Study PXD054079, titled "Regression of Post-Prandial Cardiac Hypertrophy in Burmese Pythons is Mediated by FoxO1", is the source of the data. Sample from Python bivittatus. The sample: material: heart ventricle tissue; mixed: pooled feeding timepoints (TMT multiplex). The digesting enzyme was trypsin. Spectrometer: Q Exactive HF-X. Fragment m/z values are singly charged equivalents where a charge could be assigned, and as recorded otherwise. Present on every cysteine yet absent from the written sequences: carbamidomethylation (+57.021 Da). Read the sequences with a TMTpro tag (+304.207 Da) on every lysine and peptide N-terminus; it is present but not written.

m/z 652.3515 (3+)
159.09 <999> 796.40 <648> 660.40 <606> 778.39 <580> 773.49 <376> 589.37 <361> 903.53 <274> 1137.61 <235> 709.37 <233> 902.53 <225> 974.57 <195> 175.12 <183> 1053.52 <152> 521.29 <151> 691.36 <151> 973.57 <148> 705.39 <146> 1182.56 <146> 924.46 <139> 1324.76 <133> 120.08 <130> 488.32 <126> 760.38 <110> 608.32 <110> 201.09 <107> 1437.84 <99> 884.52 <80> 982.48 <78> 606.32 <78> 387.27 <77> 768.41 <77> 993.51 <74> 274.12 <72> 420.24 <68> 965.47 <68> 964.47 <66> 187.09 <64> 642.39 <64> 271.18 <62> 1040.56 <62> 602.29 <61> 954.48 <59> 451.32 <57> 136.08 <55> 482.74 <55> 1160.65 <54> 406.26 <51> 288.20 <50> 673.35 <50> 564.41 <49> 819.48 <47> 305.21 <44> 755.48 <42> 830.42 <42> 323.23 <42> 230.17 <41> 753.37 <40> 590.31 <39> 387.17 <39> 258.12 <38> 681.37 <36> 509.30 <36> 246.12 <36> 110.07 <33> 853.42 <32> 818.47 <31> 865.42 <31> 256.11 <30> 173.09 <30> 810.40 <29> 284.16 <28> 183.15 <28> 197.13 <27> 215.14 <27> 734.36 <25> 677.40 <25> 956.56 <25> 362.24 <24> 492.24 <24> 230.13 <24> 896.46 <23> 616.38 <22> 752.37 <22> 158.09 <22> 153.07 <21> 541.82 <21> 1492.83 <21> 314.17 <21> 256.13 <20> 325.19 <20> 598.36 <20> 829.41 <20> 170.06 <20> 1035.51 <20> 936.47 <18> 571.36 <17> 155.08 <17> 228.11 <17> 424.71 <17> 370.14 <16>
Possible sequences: {"TDSTSWAELATTVIR": 0.99}
Modifications: only the fixed ones | Chemical formula: C79[13C]7H140N20[15N]2O29 | Calculated monoisotopic mass: 1954.0332 Da | Bonds covered: 14 of 14 | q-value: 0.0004 | Taxon: Python bivittatus | Precursor neutral mass: 1954.033 Da
Fragment assignments: [(155.08, "AT-H2O internal"), (158.09, "y1-NH3"), (159.09, "imm(W)"), (173.09, "AT internal"), (175.12, "y1"), (201.09, "AE internal"), (230.13, "WA-CO internal"), (246.12, "SW-CO internal"), (256.11, "SW-H2O internal"), (258.12, "WA internal"), (271.18, "y2-NH3"), (274.12, "SW internal"), (288.20, "y2"), (305.21, "tag ion"), (314.17, "AEL internal"), (387.17, "WAE internal"), (387.27, "y3"), (406.26, "b1"), (488.32, "y4"), (521.29, "b2"), (571.36, "y5-H2O"), (589.37, "y5"), (590.31, "b3-H2O"), (608.32, "b3"), (642.39, "y6-H2O"), (660.40, "y6"), (681.37, "a4"), (691.36, "b4-H2O"), (709.37, "b4"), (755.48, "y7-H2O"), (768.41, "a5"), (773.49, "y7"), (778.39, "b5-H2O"), (796.40, "b5"), (884.52, "y8-H2O"), (902.53, "y8"), (954.48, "a6"), (964.47, "b6-H2O"), (965.47, "b6-H2O isotope"), (973.57, "y9"), (982.48, "b6"), (1035.51, "b7-H2O"), (1053.52, "b7"), (1182.56, "b8")]